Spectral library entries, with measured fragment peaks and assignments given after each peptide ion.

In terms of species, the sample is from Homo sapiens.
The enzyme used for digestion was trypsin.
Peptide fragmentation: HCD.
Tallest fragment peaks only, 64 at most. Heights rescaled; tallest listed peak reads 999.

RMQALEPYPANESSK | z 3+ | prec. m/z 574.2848
732.356 <999> y7
729.374 <978> b6
487.247 <428> b4
233.129 <420> internal PY-28
600.333 <328> b5
741.366 <255>
366.682 <226> y7^2+
701.378 <217> a6
542.258 <163>
572.336 <144> a5
564.264 <132> y5
635.302 <128> y6
459.251 <122> a4
136.076 <114> Y immonium
129.103 <100> y1-18
416.208 <99> b3
248.162 <94>
261.124 <90> internal PY
289.163 <88>
992.469 <82> y9
796.879 <80>
412.184 <77> internal PANE
909.371 <70>
175.119 <66>
961.495 <65> a8
116.071 <60>
147.113 <56> y1
989.487 <55> b8
242.151 <54>
321.178 <53> y3
143.082 <50>
283.141 <48> internal PAN
597.255 <48>
169.098 <47> internal PA
714.345 <47> y7-18
131.118 <45>
229.119 <43>
244.094 <42> internal NE
171.077 <42>
706.349 <41>
705.848 <41>
895.421 <40> y8
141.103 <40> internal PA-28
347.230 <40>
243.132 <40>
715.333 <37> y7-17
712.355 <37>
499.217 <37> internal PANES
888.452 <36>
547.245 <36>
244.128 <35> b4^2+
227.104 <34> internal EP
531.290 <34>
161.093 <32> y3^2+
703.367 <30>
719.361 <30>
130.087 <22> y1-17
201.124 <21>
189.088 <20>
656.313 <20>
684.353 <19>
120.081 <19>
604.267 <19>
110.072 <19>
Chance of being right: 99%

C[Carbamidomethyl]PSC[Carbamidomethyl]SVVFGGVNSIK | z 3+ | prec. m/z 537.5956
674.382 <999> y7
120.081 <847> F immonium
821.451 <702> y8
527.330 <678>
352.259 <609>
691.249 <309> b6
617.363 <281> y6
673.242 <256> b6-18
223.180 <249>
790.318 <201> b7
592.186 <194> b5
175.119 <166>
920.526 <155> y9
810.412 <151>
803.446 <150> y8-18
574.177 <146> b5-18
461.272 <142> y4
485.250 <141>
519.317 <140>
793.394 <138>
663.254 <133> a6
300.063 <130>
656.373 <129> y7-18
299.062 <122>
129.103 <114> y1-18
662.348 <108>
136.076 <107>
597.374 <103>
280.188 <101>
645.246 <98>
317.193 <91>
183.149 <90>
619.378 <90>
180.100 <84>
345.122 <84> b3
581.315 <83>
505.156 <82> b4
599.281 <66>
147.113 <57> y1
353.202 <56>
638.358 <54>
264.169 <54>
804.437 <51>
301.060 <49>
529.800 <47>
501.178 <47>
781.380 <46>
332.134 <45>
676.380 <45>
608.292 <45>
741.881 <44>
327.112 <44> b3-18
519.383 <42>
627.387 <42>
535.270 <42>
591.309 <42>
187.108 <42> internal SV
323.134 <41>
600.326 <40>
665.340 <40>
531.229 <39>
484.280 <39>
434.226 <39>
219.149 <38>
Chance of being right: 99%